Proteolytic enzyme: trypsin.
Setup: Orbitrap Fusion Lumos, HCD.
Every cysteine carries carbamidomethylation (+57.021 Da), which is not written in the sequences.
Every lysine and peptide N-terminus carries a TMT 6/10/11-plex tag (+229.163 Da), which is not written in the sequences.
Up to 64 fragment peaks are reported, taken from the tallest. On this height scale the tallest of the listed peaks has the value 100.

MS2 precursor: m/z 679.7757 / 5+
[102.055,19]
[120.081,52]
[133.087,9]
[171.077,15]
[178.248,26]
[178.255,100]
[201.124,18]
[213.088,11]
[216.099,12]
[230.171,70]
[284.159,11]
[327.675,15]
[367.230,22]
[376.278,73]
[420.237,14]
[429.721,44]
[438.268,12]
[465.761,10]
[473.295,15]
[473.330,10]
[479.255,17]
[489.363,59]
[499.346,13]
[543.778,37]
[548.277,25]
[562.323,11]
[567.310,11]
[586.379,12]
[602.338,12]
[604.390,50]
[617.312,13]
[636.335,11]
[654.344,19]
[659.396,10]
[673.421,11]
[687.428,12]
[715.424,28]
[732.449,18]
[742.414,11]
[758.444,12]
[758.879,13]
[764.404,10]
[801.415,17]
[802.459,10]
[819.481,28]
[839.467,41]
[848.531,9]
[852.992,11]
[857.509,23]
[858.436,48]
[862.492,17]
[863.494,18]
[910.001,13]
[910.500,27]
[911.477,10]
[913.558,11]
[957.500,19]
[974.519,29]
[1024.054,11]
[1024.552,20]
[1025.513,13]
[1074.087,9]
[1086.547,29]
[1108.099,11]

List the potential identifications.
HAESFGVEFLKDEVVSTELSQDLK
How sure: almost certain

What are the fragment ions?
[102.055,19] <immonium E>
[120.081,52] <immonium F>
[133.087,9] <unknown>
[171.077,15] <unknown>
[178.248,26] <unknown>
[178.255,100] <unknown>
[201.124,18] <int. LS>
[213.088,11] <unknown>
[216.099,12] <int. SQ>
[230.171,70] <cleaved tag>
[284.159,11] <b3++>
[327.675,15] <b4++>
[367.230,22] <b1>
[376.278,73] <y1>
[420.237,14] <unknown>
[429.721,44] <b6++>
[438.268,12] <b2>
[465.761,10] <unknown>
[473.295,15] <int. KD>
[473.330,10] <unknown>
[479.255,17] <b7++>
[489.363,59] <y2>
[499.346,13] <unknown>
[543.778,37] <b8++>
[548.277,25] <unknown>
[562.323,11] <unknown>
[567.310,11] <b3>
[586.379,12] <y3-H2O>
[602.338,12] <int. KDE>
[604.390,50] <y3>
[617.312,13] <b9++>
[636.335,11] <b4-H2O>
[654.344,19] <b4>
[659.396,10] <unknown>
[673.421,11] <unknown>
[687.428,12] <unknown>
[715.424,28] <y4-NH3>
[732.449,18] <y4>
[742.414,11] <unknown>
[758.444,12] <unknown>
[758.879,13] <unknown>
[764.404,10] <unknown>
[801.415,17] <b5>
[802.459,10] <y5-NH3>
[819.481,28] <y5>
[839.467,41] <unknown>
[848.531,9] <unknown>
[852.992,11] <unknown>
[857.509,23] <unknown>
[858.436,48] <b6>
[862.492,17] <unknown>
[863.494,18] <unknown>
[910.001,13] <b12++>
[910.500,27] <b12++ iso1>
[911.477,10] <unknown>
[913.558,11] <unknown>
[957.500,19] <b7>
[974.519,29] <b13++>
[1024.054,11] <b14++>
[1024.552,20] <b14++ iso1>
[1025.513,13] <unknown>
[1074.087,9] <unknown>
[1086.547,29] <b8>
[1108.099,11] <b16-H2O++>